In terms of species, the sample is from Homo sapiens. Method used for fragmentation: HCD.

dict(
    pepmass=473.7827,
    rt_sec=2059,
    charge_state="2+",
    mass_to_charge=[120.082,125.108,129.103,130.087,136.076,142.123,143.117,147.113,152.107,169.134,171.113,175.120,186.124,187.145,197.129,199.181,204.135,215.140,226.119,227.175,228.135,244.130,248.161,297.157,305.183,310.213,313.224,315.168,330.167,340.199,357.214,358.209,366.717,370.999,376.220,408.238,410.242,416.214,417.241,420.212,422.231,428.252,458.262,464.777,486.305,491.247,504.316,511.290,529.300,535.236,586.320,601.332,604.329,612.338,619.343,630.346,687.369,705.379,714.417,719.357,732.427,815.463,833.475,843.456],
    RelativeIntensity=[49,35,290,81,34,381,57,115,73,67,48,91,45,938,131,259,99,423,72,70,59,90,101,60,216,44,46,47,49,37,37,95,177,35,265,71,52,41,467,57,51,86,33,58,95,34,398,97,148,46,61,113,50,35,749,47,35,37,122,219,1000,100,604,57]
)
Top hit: ITIDKATGK
Confidence: 0.99
PTMs: none
Formula: C41H75N11O14
Matched intensity: 73%
Bonds covered: 8 of 8
Species: Homo sapiens
Order not shown by the fragments: none
Fragment assignments: y7 = 732.427, a2 = 187.145, y6 = 619.343, y8 = 833.475, y8++ = 417.241, b2 = 215.140, y5 = 504.316, y1-H2O = 129.103, y4 = 376.220, y3 = 305.183, y7++ = 366.717, b2-H2O = 197.129, y7-H2O = 714.417, y1 = 147.113, y6-H2O = 601.332, y8-H2O = 815.463, y2 = 204.135, y5-H2O = 486.305, y4-H2O = 358.209, internal-DK = 244.130, internal-IDKA = 428.252, y1-NH3 = 130.087, y8-H2O++ = 408.238, p-H2O++ = 464.777, internal-TID = 330.167, internal-DKA = 315.168, y2-H2O = 186.124, b3-H2O = 310.213, internal-DKAT = 416.214, internal-IDK = 357.214, internal-TIDK = 458.262